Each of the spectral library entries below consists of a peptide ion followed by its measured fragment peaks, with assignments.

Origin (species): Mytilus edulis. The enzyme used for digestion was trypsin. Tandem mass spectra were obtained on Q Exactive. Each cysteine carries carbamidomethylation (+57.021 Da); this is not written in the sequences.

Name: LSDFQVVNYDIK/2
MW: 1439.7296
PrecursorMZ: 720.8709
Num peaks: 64
101.0706 14 immonium Q
102.0547 10
110.0710 15
120.0803 100 immonium F
129.1017 50 y1-H2O
130.0856 16 y1-NH3
136.0749 31 immonium Y
143.1171 12
147.1119 30 y1
165.1012 8
169.1322 5
173.1277 25 a2
175.1178 16
183.1118 13 b2-H2O
199.1065 10
200.1386 5 QV-CO internal
201.1222 33 b2
203.0654 8 SD internal
204.1328 13
214.1180 19 VN internal
215.1372 8
219.1481 9
227.1013 14
228.1334 10 QV internal
233.1633 12
235.1060 30 DF-CO internal
237.1324 10
258.1066 5
260.1959 36 y2
263.1005 14 DF internal
276.1329 28 FQ internal
278.1124 19 NY internal
298.1378 36 b3-H2O
313.1852 9 VVN internal
316.1487 45 b3
317.2172 11
350.1331 10 SDF internal
375.2194 17 y3
377.1797 14 VNY internal
391.1581 13 DFQ internal
393.1375 22 NYD internal
405.1752 9
435.2256 16
450.2284 14
492.2005 15
521.3049 9
538.2845 22 y4
565.2527 10
577.2642 10
591.2742 17 b5
632.3308 9
652.3264 39 y5
702.3235 5
750.3317 12
751.3988 62 y6
850.4643 58 y7
879.3747 12
961.5094 21
978.5220 20 y8
979.5117 10
1014.4985 13
1125.5714 10
1240.6001 12 y10
1327.6331 13 y11
Confidence in the match: confident, 99%

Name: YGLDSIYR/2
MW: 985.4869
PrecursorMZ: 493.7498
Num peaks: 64
69.0703 2
70.0655 23
72.0811 19
74.0602 7
84.0446 7
84.0812 12
86.0966 100 immonium L/I
88.0393 2 immonium D
91.0542 3
92.1064 2
101.0710 5
102.0548 5
110.0710 7
119.0489 3
120.0806 47
129.1019 20
130.0858 6
136.0650 2
136.0753 52 immonium Y
142.1225 2
143.1173 2 GL-CO internal
147.1126 9
148.0751 1
158.0918 2 y1-NH3
159.0910 2
171.1113 1 GL internal
173.1275 5 SI-CO internal
175.1189 10 y1
183.1121 2 SI-H2O internal
185.1638 6
187.1434 6
191.1172 2
193.0964 2 a2
197.1277 5
199.1800 15
201.1223 7 SI internal
213.1592 3
215.1387 3
219.1116 2
221.0914 5 b2
227.1757 13
230.1133 2
233.1631 7
242.1864 1
249.1224 6
260.1973 2
261.1591 2
267.1322 10
312.1834 1
317.1423 1
321.1549 2 y2-NH3
325.1849 2
338.1830 1 y2
343.0771 2
431.7774 1
432.6193 1
451.2688 2 y3
499.7910 2
538.2957 15 y4
653.3303 12 y5
654.3210 2
727.4037 2
766.4049 5 y6
823.4296 16 y7
Confidence in the match: confident, 99%

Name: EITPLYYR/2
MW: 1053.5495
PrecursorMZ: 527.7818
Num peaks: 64
74.0603 31 immonium T
75.0555 21
84.0444 20 immonium E-H2O
84.0809 28
86.0965 100 immonium L/I
87.0555 5
101.0708 6
102.0549 14 a1
110.0711 12
115.0861 5
120.0804 45
129.0654 18
129.1018 35
130.0860 9
136.0751 32 immonium Y
141.0652 9
147.1124 17
152.0333 8
157.1329 6
158.0916 9 y1-NH3
169.0601 28
170.1166 5
171.1124 8 TP-CO internal
175.1181 25 y1
183.1483 22 PL-CO internal
185.1277 5
186.0867 48
191.1169 5
197.1277 24
199.1066 6 TP internal
207.1119 5
211.1435 11 PL internal
215.1381 72 a2
225.1216 8 b2-H2O
226.1544 5
243.1327 18 b2
244.1644 35
254.1479 8
268.1642 6
299.1382 5
300.1544 7
321.1558 7 y2-NH3
326.1694 12 b3-H2O
338.1816 12 y2
345.2114 20
356.1938 31 y5²⁺
374.2065 6 PLY internal
385.2435 9
413.2365 5
473.2736 7
484.2188 6 y3-NH3
496.2771 8
501.2429 35 y3
541.2983 5
614.3270 34 y4
628.3992 22
694.3533 5 y5-NH3
711.3795 78 y5
715.4096 10
757.4426 19
768.4008 12
786.4435 5
812.4270 28 y6
870.5278 25
Confidence in the match: confident, 99%

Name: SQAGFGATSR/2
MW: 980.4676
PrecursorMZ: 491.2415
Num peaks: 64
70.0656 24
72.0811 24
74.0603 6 immonium T
84.0448 13 immonium Q-NH3
84.0811 22
86.0967 27
87.0554 3
88.0393 4
101.0708 8 immonium Q
102.0552 9
104.0528 8
105.0659 74
110.0711 13
112.0866 4 immonium R-NH3
120.0807 21 immonium F
126.0543 3
129.0659 8 AG internal
129.1021 26
130.0861 10
136.0752 6
141.1016 3
147.1124 10
158.0921 7 y1-NH3
164.0336 5
171.0752 6
173.1281 19
175.1186 18 y1
177.1015 4
181.0604 22
185.1644 4
188.1026 6 a2
198.0869 8 b2-H2O
199.0709 13 b2-NH3
201.1229 6
216.0975 72 b2
234.1447 9
245.1242 4 y2-NH3
262.1490 5 y2
269.1241 3 b3-H2O
287.1336 11 b3
288.2025 5
310.1744 4
346.1701 6 y3-NH3
363.1988 6 y3
376.1983 3
434.2345 4 y4
438.7180 5 y9-H2O²⁺
450.2170 4
474.2292 4 y5-NH3
527.2900 3
540.2659 4
564.2581 8
567.3002 4
638.3240 17 y6
649.3313 3
657.8362 4
663.3283 5
695.3455 58 y7
711.3502 10
749.3641 4
766.3824 100 y8
781.4437 7
810.4164 4
877.4172 10 y9-NH3
Confidence in the match: confident, 99%

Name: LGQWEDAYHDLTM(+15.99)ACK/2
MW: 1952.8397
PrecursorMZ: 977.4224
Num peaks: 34
136.0753 28 immonium Y
138.0538 13
147.1118 30 y1
159.0904 29 immonium W
167.0807 16
167.9385 17
175.1185 18
177.1160 16
197.1274 17
246.4762 18
251.1505 24
299.1694 100 b3
307.1415 52 y2
372.1608 24
378.1774 97 y3
461.2181 29 y4-CH4SO
551.3658 24
626.2621 28 y5
669.2806 29
675.3508 43 y6-CH4SO
706.6055 26
790.3771 33 y7-CH4SO
854.3589 31 y7
927.4320 44 y8-CH4SO
945.4422 26
991.4297 36 y8
1215.5176 35 b10
1225.5319 40 y10
1276.5703 49
1286.6246 30
1340.5625 36 y11
1429.1912 30
1591.7072 39
1655.7195 38
Confidence in the match: confident, 99%